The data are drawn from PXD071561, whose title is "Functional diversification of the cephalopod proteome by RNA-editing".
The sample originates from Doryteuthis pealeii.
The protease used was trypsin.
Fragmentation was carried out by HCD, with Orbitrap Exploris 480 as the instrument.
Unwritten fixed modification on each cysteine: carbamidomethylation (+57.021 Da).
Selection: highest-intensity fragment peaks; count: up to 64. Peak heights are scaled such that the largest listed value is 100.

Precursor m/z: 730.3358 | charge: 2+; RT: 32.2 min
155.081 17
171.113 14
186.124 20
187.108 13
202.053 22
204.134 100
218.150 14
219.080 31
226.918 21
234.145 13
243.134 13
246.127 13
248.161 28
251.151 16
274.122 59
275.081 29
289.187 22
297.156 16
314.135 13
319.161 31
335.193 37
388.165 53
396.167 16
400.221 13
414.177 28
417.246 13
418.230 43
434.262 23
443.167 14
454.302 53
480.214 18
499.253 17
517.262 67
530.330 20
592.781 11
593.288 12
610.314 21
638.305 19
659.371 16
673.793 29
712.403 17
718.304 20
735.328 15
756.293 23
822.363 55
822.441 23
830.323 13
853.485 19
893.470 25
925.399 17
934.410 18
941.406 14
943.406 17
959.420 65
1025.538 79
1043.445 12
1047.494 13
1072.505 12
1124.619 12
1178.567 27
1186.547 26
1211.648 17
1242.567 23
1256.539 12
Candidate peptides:
- ICNLHSW(+31.99)PTDGK (0.90)
Modifications: dioxidation on W7; Elemental formula: C62H94N18O21S; Calculated mass: 1458.6562 Da; Backbone bonds with an ion: 9 of 11; Observed mass: 1458.657 Da
Peak identities: 204.134 [y2] | 319.161 [y3] | 517.262 [y5] | 735.328 [y6] | 822.363 [y7] | 959.420 [y8] | 480.214 [y8²⁺] | 1072.505 [y9] | 1186.547 [y10] | 673.793 [y11²⁺] | 274.122 [b2] | 388.165 [b3] | 638.305 [b5] | 943.406 [b7] | 1256.539 [b10] | 186.124 [y2-H2O] | 187.108 [y2-NH3] | 499.253 [y5-H2O] | 718.304 [y6-NH3] | 941.406 [y8-H2O] | 925.399 [b7-H2O] | 246.127 [a2] | 610.314 [a5] | 251.151 [internal LH] | 275.081 [internal CN] | 314.135 [internal PTD] | 443.167 [internal HSW(+31.99)]